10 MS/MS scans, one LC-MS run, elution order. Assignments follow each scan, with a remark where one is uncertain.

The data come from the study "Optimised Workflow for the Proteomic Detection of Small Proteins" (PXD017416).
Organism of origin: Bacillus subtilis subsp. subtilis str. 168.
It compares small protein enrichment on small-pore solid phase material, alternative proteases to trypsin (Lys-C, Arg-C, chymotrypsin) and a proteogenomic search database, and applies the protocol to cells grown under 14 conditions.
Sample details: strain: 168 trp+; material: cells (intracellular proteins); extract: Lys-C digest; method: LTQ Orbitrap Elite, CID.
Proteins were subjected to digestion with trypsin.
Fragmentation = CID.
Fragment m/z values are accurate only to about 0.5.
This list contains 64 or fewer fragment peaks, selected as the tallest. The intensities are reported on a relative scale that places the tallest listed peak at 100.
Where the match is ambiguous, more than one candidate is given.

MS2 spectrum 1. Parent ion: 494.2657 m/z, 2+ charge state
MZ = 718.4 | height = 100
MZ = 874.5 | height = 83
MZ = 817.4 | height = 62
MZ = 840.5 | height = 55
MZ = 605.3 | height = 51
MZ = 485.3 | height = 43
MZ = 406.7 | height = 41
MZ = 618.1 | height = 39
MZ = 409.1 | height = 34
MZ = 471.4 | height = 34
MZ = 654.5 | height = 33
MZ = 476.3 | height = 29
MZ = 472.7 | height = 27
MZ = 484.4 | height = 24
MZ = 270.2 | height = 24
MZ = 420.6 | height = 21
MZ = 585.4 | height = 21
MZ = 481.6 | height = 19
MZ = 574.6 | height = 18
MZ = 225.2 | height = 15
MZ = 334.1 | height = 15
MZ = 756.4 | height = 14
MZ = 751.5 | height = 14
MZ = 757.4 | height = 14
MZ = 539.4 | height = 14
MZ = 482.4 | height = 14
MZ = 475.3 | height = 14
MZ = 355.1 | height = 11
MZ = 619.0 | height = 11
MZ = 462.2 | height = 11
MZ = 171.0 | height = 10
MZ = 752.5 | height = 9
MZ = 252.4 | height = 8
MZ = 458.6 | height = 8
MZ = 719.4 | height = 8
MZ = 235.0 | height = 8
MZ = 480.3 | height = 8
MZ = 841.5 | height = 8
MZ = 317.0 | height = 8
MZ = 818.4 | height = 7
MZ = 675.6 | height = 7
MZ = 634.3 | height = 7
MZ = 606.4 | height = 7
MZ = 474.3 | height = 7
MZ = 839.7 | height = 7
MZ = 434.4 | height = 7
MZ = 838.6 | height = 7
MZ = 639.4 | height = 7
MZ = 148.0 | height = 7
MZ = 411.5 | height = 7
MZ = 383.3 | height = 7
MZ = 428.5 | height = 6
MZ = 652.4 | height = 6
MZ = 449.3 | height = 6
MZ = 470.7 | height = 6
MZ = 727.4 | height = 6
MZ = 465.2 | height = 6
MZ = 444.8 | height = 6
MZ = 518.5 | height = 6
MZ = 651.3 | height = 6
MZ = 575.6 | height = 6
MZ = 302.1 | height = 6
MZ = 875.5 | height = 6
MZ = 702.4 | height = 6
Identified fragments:
148.0 → y1
171.0 → b2
270.2 → b3
334.1 → y2
383.3 → b4
409.1 → y6^2
449.3 → y3
485.3 → p-H2O^2
539.4 → b5
605.3 → y4
606.4 → y4 13C
654.5 → b6
718.4 → y5
719.4 → y5 13C
817.4 → y6
818.4 → y6 13C
840.5 → b7
841.5 → b7 13C
874.5 → y7
875.5 → y7 13C
Interpretation: IGVIRDWE (secure, 99%)
Modified residues: none; Bonds covered: 7 of 7; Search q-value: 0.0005; Organism: Bacillus subtilis; Order not shown by the fragments: none

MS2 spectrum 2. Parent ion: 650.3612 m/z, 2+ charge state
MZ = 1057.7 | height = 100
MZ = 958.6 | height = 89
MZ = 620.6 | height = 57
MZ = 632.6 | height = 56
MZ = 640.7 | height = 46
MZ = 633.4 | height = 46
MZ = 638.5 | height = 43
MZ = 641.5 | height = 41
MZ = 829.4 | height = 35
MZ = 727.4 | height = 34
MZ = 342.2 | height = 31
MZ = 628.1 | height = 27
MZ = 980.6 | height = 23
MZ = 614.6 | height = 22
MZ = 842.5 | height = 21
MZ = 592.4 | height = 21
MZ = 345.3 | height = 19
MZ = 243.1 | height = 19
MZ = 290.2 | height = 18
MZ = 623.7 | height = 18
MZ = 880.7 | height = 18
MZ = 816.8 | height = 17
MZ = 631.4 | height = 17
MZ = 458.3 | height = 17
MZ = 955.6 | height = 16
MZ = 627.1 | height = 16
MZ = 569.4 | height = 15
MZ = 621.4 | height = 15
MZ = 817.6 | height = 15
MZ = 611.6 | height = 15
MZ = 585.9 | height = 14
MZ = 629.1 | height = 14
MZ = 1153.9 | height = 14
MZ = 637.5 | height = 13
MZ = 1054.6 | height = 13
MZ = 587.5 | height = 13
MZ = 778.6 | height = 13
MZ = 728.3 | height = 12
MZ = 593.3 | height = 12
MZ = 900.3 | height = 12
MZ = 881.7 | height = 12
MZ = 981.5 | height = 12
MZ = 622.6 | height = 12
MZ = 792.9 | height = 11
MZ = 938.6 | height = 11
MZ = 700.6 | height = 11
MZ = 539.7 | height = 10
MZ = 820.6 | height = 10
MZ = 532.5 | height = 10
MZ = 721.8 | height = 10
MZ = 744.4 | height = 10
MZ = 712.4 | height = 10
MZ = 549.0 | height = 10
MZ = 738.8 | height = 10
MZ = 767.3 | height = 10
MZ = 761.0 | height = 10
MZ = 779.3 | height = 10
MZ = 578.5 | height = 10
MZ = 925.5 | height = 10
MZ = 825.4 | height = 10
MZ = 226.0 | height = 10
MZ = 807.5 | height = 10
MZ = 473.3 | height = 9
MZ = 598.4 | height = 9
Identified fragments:
243.1 → b2
342.2 → b3
345.3 → y3
458.3 → y4
700.6 → y6
712.4 → b6-NH3
825.4 → b7-NH3
829.4 → y7
842.5 → b7
955.6 → b8
958.6 → y8
1054.6 → b9
1057.7 → y9
Interpretation: NQVEEELIVVK (secure, 99%)
Modified residues: none; Bonds covered: 7 of 10; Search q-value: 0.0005; Organism: Bacillus subtilis; Order not shown by the fragments: N1-Q2, E6-L7, V10-K11

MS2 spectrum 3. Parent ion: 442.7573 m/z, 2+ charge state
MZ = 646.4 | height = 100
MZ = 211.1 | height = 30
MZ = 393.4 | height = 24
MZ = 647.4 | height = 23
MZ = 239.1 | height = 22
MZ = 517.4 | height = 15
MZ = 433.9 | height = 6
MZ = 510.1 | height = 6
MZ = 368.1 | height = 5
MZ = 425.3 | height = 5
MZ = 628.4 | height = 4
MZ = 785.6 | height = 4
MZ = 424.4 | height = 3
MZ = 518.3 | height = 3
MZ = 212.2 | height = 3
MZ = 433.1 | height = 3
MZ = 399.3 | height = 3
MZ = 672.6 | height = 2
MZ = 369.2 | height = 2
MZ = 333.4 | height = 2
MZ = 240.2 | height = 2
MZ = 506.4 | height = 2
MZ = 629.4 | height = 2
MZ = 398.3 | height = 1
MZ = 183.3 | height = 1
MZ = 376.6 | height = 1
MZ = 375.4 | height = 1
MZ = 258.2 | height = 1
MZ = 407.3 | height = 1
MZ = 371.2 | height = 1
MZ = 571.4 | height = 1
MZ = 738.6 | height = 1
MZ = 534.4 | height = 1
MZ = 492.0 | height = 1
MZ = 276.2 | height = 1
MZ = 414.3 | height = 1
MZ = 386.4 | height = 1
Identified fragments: -
Interpretation: none found

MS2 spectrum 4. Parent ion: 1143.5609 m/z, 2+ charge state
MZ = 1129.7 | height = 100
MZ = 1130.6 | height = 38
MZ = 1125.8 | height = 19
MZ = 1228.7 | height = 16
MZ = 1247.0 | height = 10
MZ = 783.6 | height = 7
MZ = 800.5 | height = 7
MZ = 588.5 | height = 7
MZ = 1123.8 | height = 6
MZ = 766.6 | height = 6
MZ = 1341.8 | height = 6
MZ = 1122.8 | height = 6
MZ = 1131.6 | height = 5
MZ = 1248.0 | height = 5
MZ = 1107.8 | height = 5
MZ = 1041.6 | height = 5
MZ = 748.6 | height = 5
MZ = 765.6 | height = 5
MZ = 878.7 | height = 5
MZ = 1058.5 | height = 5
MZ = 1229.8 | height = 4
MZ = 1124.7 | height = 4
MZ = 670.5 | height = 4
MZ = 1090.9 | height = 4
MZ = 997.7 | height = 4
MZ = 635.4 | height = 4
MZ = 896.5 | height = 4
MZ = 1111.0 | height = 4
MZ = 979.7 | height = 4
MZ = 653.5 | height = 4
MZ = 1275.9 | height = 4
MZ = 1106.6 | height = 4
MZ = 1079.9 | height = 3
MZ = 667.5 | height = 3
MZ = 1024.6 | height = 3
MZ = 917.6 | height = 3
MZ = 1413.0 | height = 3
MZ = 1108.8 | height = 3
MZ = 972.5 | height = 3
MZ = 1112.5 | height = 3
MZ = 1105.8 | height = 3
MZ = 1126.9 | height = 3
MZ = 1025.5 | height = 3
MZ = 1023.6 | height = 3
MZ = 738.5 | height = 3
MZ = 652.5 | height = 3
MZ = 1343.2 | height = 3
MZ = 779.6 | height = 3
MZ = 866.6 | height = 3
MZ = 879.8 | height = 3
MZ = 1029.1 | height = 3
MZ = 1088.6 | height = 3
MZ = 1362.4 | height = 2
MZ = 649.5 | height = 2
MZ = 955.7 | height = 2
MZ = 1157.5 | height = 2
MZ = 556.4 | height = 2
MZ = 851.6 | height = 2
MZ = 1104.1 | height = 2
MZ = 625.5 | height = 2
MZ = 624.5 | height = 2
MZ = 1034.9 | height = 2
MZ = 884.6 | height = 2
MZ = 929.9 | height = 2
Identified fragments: -
Interpretation: unidentified

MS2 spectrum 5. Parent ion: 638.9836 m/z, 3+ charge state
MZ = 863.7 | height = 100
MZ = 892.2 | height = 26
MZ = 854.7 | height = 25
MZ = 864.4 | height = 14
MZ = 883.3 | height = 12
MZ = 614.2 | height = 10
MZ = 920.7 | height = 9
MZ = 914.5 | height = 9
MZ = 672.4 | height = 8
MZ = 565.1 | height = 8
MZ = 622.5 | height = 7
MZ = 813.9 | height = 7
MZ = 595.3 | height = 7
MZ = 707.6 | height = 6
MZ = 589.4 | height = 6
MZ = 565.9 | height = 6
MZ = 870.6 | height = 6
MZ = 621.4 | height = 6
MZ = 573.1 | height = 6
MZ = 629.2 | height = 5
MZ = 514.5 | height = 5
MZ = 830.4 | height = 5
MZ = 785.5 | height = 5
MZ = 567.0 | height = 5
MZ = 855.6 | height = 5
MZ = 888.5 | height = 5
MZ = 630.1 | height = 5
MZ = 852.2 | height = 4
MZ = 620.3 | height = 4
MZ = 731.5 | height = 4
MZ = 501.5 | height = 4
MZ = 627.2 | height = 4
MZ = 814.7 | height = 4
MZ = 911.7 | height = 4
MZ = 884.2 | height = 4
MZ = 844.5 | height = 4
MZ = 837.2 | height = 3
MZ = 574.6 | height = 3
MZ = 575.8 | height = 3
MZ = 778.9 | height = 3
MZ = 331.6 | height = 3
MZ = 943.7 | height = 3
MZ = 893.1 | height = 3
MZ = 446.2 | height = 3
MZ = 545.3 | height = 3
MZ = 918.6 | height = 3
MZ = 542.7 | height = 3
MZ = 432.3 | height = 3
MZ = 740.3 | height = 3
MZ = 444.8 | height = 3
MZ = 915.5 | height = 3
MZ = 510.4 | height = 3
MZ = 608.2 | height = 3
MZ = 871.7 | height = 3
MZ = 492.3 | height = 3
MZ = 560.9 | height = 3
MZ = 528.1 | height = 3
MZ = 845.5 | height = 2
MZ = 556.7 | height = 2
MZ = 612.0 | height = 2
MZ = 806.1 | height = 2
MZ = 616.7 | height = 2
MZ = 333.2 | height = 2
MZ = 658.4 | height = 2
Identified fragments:
614.2 → b16^3 or b10-NH3^2
672.4 → y7
785.5 → y8
854.7 → b14-H2O^2
863.7 → b14^2
888.5 → b7
892.2 → b15^2
914.5 → y9
915.5 → y9 13C
920.7 → b16^2
Interpretation: ELC(+57.02)DRDVIEIVHFVGGG (secure, 99%)
Modified residues: carbamidomethylation on C3; Bonds covered: 7 of 16; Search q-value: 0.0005; Organism: Bacillus subtilis; Order not shown by the fragments: E1-V7, V11-V14

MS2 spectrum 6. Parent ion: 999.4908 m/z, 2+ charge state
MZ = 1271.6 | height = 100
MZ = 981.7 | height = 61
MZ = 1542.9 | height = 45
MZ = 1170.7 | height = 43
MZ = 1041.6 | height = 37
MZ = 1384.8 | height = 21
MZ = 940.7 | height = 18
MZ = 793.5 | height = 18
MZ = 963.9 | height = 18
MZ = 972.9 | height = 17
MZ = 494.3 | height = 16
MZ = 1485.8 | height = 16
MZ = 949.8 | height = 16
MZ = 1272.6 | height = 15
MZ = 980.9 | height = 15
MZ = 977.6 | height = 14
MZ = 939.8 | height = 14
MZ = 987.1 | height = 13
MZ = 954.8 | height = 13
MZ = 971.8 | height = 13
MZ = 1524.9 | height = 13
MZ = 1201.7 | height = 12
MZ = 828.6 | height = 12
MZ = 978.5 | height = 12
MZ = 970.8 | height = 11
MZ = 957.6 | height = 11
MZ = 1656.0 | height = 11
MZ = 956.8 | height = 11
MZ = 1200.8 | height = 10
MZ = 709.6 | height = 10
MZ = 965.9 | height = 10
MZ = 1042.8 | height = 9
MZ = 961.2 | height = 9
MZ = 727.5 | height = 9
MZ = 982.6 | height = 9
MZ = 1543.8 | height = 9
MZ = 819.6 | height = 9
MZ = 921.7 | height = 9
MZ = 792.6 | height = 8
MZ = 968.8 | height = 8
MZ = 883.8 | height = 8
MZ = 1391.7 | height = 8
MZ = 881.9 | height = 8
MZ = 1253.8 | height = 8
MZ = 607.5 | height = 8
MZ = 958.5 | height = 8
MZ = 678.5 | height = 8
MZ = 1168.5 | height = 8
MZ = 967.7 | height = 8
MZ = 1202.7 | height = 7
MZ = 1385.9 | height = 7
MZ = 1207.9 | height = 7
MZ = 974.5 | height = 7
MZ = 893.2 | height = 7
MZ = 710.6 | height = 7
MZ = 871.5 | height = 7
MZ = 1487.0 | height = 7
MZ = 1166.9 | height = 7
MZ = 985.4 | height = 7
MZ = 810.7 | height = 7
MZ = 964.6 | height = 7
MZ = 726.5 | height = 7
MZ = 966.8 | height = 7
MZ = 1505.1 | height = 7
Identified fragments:
494.3 → y4
607.5 → y5
678.5 → y6
709.6 → b7-H2O
727.5 → b7
793.5 → y7
810.7 → b8-H2O
819.6 → y15-H2O^2
828.6 → b8
893.2 → y16^2
940.7 → y8
957.6 → b9
958.5 → b9 13C
1041.6 → y9
1170.7 → y10
1253.8 → y11-H2O
1271.6 → y11
1272.6 → y11 13C
1384.8 → y12
1385.9 → y12 13C
1391.7 → b13
1485.8 → y13
1505.1 → b14
1524.9 → y14-H2O
1542.9 → y14
1543.8 → y14 13C
1656.0 → y15
Interpretation: VNQ(+0.98)IGTLTETFDAIEM(+15.99)AK (uncertain, 60%) / VN(+0.98)QIGTLTETFDAIEM(+15.99)AK (outside chance, 35%)
Same sequence; the site is what is uncertain.
Organism: Bacillus subtilis

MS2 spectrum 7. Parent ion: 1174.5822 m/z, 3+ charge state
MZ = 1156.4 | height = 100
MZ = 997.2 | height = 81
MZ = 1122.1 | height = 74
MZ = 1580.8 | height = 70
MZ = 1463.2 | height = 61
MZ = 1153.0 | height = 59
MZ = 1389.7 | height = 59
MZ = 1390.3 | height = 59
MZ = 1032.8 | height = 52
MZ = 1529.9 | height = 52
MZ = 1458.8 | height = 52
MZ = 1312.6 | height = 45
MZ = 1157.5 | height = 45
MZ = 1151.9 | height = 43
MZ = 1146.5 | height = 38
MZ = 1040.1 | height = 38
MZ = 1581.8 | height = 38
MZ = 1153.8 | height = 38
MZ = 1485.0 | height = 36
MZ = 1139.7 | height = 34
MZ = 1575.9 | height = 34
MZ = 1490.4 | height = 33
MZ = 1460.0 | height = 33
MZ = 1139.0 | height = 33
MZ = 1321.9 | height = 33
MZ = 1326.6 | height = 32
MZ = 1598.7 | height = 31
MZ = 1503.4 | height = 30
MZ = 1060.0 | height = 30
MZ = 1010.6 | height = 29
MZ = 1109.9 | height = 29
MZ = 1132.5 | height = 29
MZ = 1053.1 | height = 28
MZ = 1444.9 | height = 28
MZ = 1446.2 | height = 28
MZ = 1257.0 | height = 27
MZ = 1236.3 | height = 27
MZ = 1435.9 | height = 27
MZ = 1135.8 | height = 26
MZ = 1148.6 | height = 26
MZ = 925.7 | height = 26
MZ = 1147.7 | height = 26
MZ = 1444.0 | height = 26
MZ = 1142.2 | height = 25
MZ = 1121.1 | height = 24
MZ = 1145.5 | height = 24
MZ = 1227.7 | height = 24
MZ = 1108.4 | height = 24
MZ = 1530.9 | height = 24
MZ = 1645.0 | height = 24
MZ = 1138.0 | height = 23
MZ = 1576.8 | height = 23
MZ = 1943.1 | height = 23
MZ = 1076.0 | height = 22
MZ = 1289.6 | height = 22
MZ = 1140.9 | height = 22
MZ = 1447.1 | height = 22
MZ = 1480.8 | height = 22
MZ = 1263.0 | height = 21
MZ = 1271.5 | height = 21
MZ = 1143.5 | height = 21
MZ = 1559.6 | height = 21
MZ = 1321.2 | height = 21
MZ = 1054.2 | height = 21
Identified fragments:
997.2 → b17^2
1010.6 → b8
1032.8 → b18^2
1040.1 → y19^2
1145.5 → y10
1257.0 → y23^2
1289.6 → b23^2
1321.2 → y24^2
1389.7 → y25^2 or b25^2
1446.2 → y26^2
1458.8 → y13
1529.9 → y14
1530.9 → y14 13C
1575.9 → b28^2
1580.8 → b13
1581.8 → b13 13C
1645.0 → y15
Interpretation: (+57.02)-IFAELLHEGTQFHPSLDAPSETVEAFPEPQK (outside chance, 20%) / IFAE(+57.02)LLHEGTQFHPSLDAPSETVEAFPEPQK (outside chance, 10%)
Same sequence; the site is what is uncertain.

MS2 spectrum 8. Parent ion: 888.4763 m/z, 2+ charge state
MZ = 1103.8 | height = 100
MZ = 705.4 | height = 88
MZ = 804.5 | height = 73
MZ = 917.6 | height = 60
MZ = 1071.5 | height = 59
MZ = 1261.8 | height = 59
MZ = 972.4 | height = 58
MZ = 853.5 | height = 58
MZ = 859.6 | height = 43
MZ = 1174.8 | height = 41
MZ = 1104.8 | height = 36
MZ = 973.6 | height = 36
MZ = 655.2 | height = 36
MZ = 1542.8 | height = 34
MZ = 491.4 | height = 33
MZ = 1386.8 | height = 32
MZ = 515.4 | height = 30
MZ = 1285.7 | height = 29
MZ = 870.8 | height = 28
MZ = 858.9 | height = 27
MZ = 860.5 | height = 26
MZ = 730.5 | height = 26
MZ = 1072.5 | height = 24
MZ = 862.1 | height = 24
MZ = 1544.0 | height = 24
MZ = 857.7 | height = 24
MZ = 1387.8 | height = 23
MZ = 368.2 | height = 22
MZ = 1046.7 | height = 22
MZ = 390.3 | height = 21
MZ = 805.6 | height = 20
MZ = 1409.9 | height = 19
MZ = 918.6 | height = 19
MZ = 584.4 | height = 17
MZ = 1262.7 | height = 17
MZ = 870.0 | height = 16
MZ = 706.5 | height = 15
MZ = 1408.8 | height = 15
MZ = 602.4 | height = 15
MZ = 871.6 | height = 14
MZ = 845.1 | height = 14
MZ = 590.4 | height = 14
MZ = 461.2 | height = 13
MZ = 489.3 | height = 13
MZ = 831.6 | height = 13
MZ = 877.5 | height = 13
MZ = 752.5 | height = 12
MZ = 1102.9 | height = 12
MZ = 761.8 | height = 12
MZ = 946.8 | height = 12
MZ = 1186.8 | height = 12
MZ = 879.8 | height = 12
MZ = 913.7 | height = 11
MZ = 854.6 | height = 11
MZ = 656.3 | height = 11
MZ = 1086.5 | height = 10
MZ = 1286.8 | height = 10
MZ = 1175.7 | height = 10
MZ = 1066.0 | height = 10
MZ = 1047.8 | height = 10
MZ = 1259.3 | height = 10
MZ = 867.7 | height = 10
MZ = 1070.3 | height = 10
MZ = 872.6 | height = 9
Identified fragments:
368.2 → b3
390.3 → y4
491.4 → y5
515.4 → b4
584.4 → b5-H2O
590.4 → y6
602.4 → b5
705.4 → y7
706.5 → y7 13C
730.5 → b7
804.5 → y8
805.6 → y8 13C
859.6 → b8
860.5 → b8 13C
879.8 → p-H2O^2
917.6 → y9
918.6 → y9 13C
972.4 → b9
973.6 → b9 13C
1046.7 → y10
1047.8 → y10 13C
1071.5 → b10
1072.5 → b10 13C
1103.8 → y11
1104.8 → y11 13C
1174.8 → y12
1175.7 → y12 13C
1261.8 → y13
1262.7 → y13 13C
1285.7 → b12
1286.8 → b12 13C
1386.8 → b13
1387.8 → b13 13C
1408.8 → y14
1542.8 → b15
1544.0 → b15 13C
Interpretation: (+26.02)-VEIFSAGEIVDVTGVSK (probable, 90%)
Modified residues: an acetaldehyde adduct on the N-terminus; Bonds covered: 12 of 16; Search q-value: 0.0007; Organism: Bacillus subtilis; Order not shown by the fragments: V1-I3, G14-V15, S16-K17

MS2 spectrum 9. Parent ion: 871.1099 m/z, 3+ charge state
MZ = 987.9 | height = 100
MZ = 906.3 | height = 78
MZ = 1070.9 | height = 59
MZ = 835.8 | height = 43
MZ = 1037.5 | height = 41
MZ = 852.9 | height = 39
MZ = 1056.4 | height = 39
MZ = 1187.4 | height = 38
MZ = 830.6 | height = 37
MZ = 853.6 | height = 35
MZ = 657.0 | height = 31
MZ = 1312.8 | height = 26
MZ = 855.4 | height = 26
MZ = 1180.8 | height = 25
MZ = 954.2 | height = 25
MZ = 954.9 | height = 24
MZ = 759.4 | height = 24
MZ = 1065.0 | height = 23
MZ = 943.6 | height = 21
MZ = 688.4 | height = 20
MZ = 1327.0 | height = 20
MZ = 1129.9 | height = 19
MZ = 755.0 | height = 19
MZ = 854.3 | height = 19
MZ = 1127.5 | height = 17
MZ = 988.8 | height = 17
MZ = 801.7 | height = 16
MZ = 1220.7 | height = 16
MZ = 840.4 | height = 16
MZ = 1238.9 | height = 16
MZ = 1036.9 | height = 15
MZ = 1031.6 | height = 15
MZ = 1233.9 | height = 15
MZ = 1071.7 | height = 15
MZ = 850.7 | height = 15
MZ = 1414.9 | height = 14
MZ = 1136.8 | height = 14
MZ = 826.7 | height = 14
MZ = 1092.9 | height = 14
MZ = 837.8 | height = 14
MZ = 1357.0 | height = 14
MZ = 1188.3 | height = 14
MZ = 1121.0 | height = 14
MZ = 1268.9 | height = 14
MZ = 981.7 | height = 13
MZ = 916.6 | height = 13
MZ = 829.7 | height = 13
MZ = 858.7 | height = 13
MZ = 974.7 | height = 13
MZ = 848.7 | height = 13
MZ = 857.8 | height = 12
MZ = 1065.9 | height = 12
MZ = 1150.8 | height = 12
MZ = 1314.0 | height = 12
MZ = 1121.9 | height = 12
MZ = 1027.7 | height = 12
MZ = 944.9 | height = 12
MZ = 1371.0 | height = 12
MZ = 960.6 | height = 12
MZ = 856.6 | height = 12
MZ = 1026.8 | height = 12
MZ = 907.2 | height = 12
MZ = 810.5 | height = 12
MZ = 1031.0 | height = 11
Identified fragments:
657.0 → b11^2
688.4 → y6
759.4 → y7
830.6 → y8
857.8 → y16^2
906.3 → y17^2
943.6 → y9
987.9 → y18^2
1031.0 → b18^2
1056.4 → y19^2
1129.9 → y20^2
1150.8 → b21-H2O^2
1187.4 → y21^2
Interpretation: (+26.02)-IVDFHYPGLDEVEQLAAHVTGFK (favoured, 70%)

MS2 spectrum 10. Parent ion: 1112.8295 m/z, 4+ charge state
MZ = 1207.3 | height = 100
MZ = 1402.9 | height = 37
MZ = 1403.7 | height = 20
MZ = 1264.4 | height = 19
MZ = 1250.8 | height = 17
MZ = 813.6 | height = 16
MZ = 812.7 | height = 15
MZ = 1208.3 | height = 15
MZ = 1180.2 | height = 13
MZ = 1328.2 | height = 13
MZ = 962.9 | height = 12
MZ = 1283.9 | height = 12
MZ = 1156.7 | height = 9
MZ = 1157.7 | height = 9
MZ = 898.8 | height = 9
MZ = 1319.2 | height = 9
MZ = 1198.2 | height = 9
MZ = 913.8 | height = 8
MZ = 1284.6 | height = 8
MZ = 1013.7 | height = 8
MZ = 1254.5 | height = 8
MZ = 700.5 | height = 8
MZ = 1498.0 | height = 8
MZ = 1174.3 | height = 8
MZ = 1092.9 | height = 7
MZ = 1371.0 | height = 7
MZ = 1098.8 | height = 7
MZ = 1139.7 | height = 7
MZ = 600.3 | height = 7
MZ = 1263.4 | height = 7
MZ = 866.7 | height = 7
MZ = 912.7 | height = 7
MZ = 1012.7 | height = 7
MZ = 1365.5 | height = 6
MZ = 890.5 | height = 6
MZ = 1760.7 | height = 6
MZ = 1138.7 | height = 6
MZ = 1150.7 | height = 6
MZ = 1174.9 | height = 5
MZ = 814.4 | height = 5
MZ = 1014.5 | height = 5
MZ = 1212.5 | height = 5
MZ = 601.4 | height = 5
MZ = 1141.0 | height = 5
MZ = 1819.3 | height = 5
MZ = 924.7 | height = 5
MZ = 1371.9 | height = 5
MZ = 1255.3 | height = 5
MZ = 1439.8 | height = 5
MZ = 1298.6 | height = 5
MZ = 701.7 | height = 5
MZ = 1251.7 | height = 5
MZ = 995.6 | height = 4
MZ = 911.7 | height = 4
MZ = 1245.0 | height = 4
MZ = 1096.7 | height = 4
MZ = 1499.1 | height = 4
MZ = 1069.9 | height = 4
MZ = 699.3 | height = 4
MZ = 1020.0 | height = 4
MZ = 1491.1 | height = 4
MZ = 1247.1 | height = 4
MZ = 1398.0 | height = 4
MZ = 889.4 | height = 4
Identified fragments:
600.3 → y5
699.3 → y6
812.7 → y7
898.8 → y16^2
911.7 → y8
962.9 → y17^2
995.6 → y9-NH3
1012.7 → y9
1138.7 → b11-H2O
1141.0 → b21-H2O^2
1156.7 → b11
1212.5 → y11
1254.5 → b23-H2O^2 or b23-NH3^2
Interpretation: PETIDQTNASVSQSQQDLIDQLLKPEVQ(+0.98)ESLTVLVDQLPK (outside chance, 25%) / PETIDQTNASVSQSQQDLIDQLLKPEVQESLTVLVDQ(+0.98)LPK (outside chance, 20%) / PETIDQTNASVSQSQQDLIDQ(+0.98)LLKPEVQESLTVLVDQLPK (outside chance, 10%)
Same sequence; the site is what is uncertain.